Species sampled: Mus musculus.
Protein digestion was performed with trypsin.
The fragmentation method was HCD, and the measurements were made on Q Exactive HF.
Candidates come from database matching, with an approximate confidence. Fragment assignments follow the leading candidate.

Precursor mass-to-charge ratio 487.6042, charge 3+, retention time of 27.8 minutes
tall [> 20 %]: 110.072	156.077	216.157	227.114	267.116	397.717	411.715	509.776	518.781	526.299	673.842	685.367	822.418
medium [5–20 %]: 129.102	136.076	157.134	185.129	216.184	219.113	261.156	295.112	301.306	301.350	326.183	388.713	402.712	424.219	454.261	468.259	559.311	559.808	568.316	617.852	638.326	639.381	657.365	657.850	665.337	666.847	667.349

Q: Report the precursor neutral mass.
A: From (m/z − 1.00728) × 3 we get 1459.791 Da.

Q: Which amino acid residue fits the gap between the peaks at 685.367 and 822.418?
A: Gap of 137.051 observed, consistent with residue mass 137.059 for histidine (H).

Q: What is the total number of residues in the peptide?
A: Residues: 13.

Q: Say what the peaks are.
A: 156.077 = y(1)+ +H; 227.114 = y(2)+ +A; 326.183 = y(3)+ +V; 526.299 = y(5)+ +TV; 639.381 = y(6)+ +I; 685.367 = b(6)+; 822.418 = b(7)+ +H; 411.715 = b(7)++; 468.259 = b(8)++ +I; 518.781 = b(9)++ +T; 568.316 = b(10)++ +V; 617.852 = b(11)++ +V; 667.349 = b(6)-H2O+; 402.712 = b(7)-H2O++; 509.776 = b(9)-H2O++; 559.311 = b(10)-H2O++; 559.808 = b(10)-NH3++; 657.365 = a(6)+; 110.072 = imm H

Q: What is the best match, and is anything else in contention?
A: IERQGTHITVVAH
Chance of being right: 0.99

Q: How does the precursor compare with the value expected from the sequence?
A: Compared with the calculated m/z (487.6038), the error amounts to +0.8 ppm.

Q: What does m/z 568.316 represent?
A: The peak at m/z 568.316 is assigned to b(10)++, which represents the first 10 residues (IERQGTHITV), charge 2+.